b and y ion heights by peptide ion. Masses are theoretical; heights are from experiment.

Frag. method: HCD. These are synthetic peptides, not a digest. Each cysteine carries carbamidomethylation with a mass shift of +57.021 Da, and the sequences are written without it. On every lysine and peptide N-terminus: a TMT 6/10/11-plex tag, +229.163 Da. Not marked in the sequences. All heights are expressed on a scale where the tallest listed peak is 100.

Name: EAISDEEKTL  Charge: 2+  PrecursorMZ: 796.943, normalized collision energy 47
233.1496 1 = y2
359.2128 100 = b1
430.2499 89 = b2
543.3340 23 = b3
590.4075 10 = y3
630.3660 8 = b4
719.4501 5 = y4
745.3929 35 = b5
848.4927 5 = y5
874.4355 8 = b6
963.5196 2 = y6
1003.4781 7 = b7
1050.5516 4 = y7

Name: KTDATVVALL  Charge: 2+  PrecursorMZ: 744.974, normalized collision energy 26
245.1860 4 = y2
488.2974 5 = b5 2+
537.8316 24 = b6 2+
587.3658 47 = b7 2+
622.8843 100 = b8 2+
679.4264 32 = b9 2+
1074.6559 2 = b6
1173.7244 1 = b7
1244.7615 2 = b8

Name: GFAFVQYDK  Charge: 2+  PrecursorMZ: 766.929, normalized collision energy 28
287.1917 8 = b1
376.2757 100 = y1
434.2601 16 = b2
491.3027 11 = y2
505.2972 19 = b3
652.3656 24 = b4
654.3660 19 = y3
751.4340 28 = b5
782.4246 32 = y4
879.4926 17 = b6
881.4930 22 = y5
1028.5614 11 = y6
1042.5559 7 = b7
1099.5985 12 = y7
1157.5829 51 = b8
1246.6670 3 = y8

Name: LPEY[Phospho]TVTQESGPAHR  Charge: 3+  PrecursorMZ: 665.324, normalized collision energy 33
175.1190 58 = y1
312.1779 10 = y2
312.6642 12 = y6 2+
343.2543 39 = b1
441.2148 7 = y8 2+
480.2677 24 = y4
491.7387 41 = y9 2+
537.2892 50 = y5
541.2729 8 = y10 2+
569.3496 33 = b3
624.3212 100 = y6
753.3638 71 = y7
812.3793 39 = b4
881.4224 46 = y8
910.4269 8 = b14 2+
913.4269 69 = b5
982.4701 58 = y9
1012.4954 49 = b6
1113.5431 14 = b7

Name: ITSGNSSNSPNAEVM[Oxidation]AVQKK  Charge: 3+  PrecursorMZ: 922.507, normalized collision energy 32
343.2543 62 = b1
376.2757 50 = y1
431.2997 25 = y3 2+
444.3019 25 = b2
480.8340 12 = y4 2+
516.3525 25 = y5 2+
531.3340 12 = b3
589.8702 25 = y6 2+
639.4044 38 = y7 2+
702.3984 25 = b5
703.9257 12 = y8 2+
733.5336 25 = y2
739.4443 12 = y9 2+
789.4304 25 = b6
844.9921 62 = y11 2+
861.5922 62 = y3
876.4624 25 = b7
888.5081 25 = y12 2+
960.6606 38 = y4
990.5054 50 = b8
1031.6978 38 = y5
1077.5374 100 = b9
1118.0939 12 = y17 2+
1178.7332 25 = y6
1195.6229 12 = b19 2+
1212.1337 38 = y19 2+
1288.6331 12 = b11
1488.7128 25 = b13

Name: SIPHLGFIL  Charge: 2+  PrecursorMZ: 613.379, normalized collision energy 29
245.1860 15 = y2
317.2022 6 = b1
332.7026 77 = b4 2+
389.2447 37 = b5 2+
392.2544 2 = y3
417.7554 99 = b6 2+
430.2863 43 = b2
449.2758 2 = y4
491.2896 100 = b7 2+
527.3391 7 = b3
547.8316 37 = b8 2+
562.3599 7 = y5
664.3979 44 = b4
777.4821 10 = b5
796.4716 4 = y7
834.5035 4 = b6
981.5719 1 = b7

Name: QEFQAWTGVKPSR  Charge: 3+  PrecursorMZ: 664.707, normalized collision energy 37
120.0811 29 = imm. F
175.1190 47 = y1
358.2288 47 = b1
358.7345 12 = y4 2+
359.2037 65 = y3
408.2687 6 = y5 2+
436.7794 24 = y6 2+
487.2714 94 = b2
580.3429 24 = y8 2+
615.8615 18 = y9 2+
634.3398 65 = b3
679.8907 12 = y10 2+
716.4617 24 = y4
753.4249 35 = y11 2+
762.3984 82 = b4
815.5300 6 = y5
817.4587 47 = b10 2+
817.9462 65 = y12 2+
833.4355 100 = b5
872.5515 53 = y6
909.5012 35 = b12 2+
973.5992 59 = y7
1019.5148 18 = b6
1120.5625 6 = b7
1159.6785 29 = y8
1177.5840 6 = b8
1230.7156 24 = y9
1276.6523 6 = b9
1358.7742 12 = y10

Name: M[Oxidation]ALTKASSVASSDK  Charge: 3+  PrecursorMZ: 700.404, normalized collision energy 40
376.2757 100 = y1
377.2056 7 = b1
448.2427 4 = b2
491.3027 13 = y2
510.3198 4 = b5 2+
545.8384 2 = b6 2+
561.3268 4 = b3
578.3347 18 = y3
589.3544 3 = b7 2+
632.8704 4 = b8 2+
665.3668 38 = y4
682.4046 2 = b9 2+
717.9232 2 = b10 2+
719.4193 25 = y10 2+
736.4039 47 = y5
761.4392 3 = b11 2+
769.9431 11 = y11 2+
804.9552 2 = b12 2+
826.4852 14 = y12 2+
835.4723 17 = y6
862.0037 33 = y13 2+
922.5043 22 = y7
1009.5363 26 = y8
1080.5735 23 = y9
1437.8313 2 = y10
1723.9301 9 = b13

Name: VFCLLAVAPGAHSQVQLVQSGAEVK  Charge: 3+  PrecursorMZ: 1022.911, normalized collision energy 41
329.2386 61 = b1
376.2757 80 = y1
475.3441 31 = y2
476.3070 21 = b2
604.3867 19 = y3
636.3377 50 = b3
675.4238 11 = y4
732.4453 25 = y5
733.4130 18 = b12 2+
749.4218 64 = b4
776.9290 15 = b13 2+
819.4774 30 = y6
840.9583 8 = b14 2+
862.5058 69 = b5
890.4925 9 = b15 2+
933.5429 100 = b6
947.5359 42 = y7
954.5218 5 = b16 2+
1032.6113 55 = b7
1046.6044 21 = y8
1103.6484 44 = b8
1159.6884 10 = y9
1287.7469 7 = y10
1328.7598 5 = b11

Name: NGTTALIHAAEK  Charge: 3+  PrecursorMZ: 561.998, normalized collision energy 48
344.2131 10 = b1
376.2757 31 = y1
392.7294 3 = y5 2+
401.2346 10 = b2
502.2823 21 = b3
505.3183 19 = y2
519.3007 2 = b8 2+
576.3555 39 = y3
603.3300 61 = b4
647.3926 46 = y4
674.3671 100 = b5
784.4515 7 = y5
787.4511 45 = b6
897.5355 1 = y6
900.5352 9 = b7

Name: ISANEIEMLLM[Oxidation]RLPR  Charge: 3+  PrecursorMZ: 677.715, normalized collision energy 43
175.1190 41 = y1
271.1821 11 = y4 2+
272.1717 37 = y2
343.2543 32 = b1
385.2558 24 = y3
430.2863 22 = b2
501.3234 28 = b3
523.3041 2 = y8 2+
541.3569 5 = y4
615.3663 60 = b4
744.4089 100 = b5
857.4930 20 = b6
986.5356 33 = b7
1117.5760 10 = b8
1230.6602 4 = b9
1343.7443 1 = b10

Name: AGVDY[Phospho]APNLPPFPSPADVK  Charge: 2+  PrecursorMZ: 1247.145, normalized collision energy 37
301.2073 15 = b1
358.2288 17 = b2
376.2757 43 = y1
457.2972 24 = b3
475.3441 66 = y2
572.3242 88 = b4
590.3711 13 = y3
642.3635 18 = y10 2+
758.4610 50 = y5
815.3538 39 = b5
845.4930 9 = y6
886.3909 59 = b6
942.5458 73 = y7
1089.6141 14 = y8
1097.4866 41 = b8
1186.6670 25 = y9
1210.5707 43 = b9
1283.7197 100 = y10
1396.8037 7 = y11
1551.7446 5 = b12
1607.8994 7 = y13